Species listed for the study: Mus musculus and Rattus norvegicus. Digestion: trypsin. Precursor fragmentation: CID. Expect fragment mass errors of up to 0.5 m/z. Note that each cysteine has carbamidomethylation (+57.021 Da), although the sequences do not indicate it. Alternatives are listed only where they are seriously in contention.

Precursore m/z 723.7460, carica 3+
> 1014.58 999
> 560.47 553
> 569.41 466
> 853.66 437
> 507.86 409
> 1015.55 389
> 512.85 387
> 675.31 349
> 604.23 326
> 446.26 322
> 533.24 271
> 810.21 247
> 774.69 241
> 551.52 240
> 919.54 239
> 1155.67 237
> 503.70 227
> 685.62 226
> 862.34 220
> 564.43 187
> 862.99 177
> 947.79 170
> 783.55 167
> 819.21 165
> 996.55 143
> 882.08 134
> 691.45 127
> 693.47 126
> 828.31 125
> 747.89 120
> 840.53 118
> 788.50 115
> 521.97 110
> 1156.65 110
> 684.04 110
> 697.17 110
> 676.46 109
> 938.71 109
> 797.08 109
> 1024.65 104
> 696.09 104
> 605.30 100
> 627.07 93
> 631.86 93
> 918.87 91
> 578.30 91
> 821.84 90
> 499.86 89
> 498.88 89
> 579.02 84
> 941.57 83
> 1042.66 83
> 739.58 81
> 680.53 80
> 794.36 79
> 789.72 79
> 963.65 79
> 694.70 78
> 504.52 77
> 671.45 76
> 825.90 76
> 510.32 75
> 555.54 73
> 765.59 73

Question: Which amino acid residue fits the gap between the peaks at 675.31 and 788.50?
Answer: Gap 113.19: leucine or isoleucine (L/I), residue mass 113.08.

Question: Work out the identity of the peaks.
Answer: y4 (446.26), y10²⁺ (507.86), b10-H2O²⁺ (512.85), b10²⁺ (521.97), y5 (533.24), y11²⁺ (564.43), b11-H2O²⁺ (569.41), b11²⁺ (578.30), y6 (604.23), y6 iso1 (605.30), b12²⁺ (627.07), y13²⁺ (671.45), y7 (675.31), y7 iso1 (676.46), b13²⁺ (691.45), b14²⁺ (747.89), b15²⁺ (783.55), y8 (788.50), b16²⁺ (819.21), b17-H2O²⁺ (853.66), b18-H2O²⁺ (882.08), b9 (941.57), b19²⁺ (947.79), y19²⁺ (963.65), y10 (1014.58), y10 iso1 (1015.55), b11 (1155.67), b11 iso1 (1156.65)

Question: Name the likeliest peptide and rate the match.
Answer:
* SRLTTPATLTLPEIAASGLTR (very high, 99%)

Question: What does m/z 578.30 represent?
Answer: m/z 578.30 is b11²⁺: the first 11 residues (SRLTTPATLTL), charge 2+.

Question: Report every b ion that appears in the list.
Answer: b9, b10, b11, b12, b13, b14, b15, b16 and b19.

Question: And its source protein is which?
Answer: Protein rogdi homolog (Rogdi, Q3TDK6, Mus musculus), residues 158 to 178.

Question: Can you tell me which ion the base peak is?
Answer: The peak at m/z 1014.58 belongs to y10, i.e. the last 10 residues (PEIAASGLTR), charge 1+.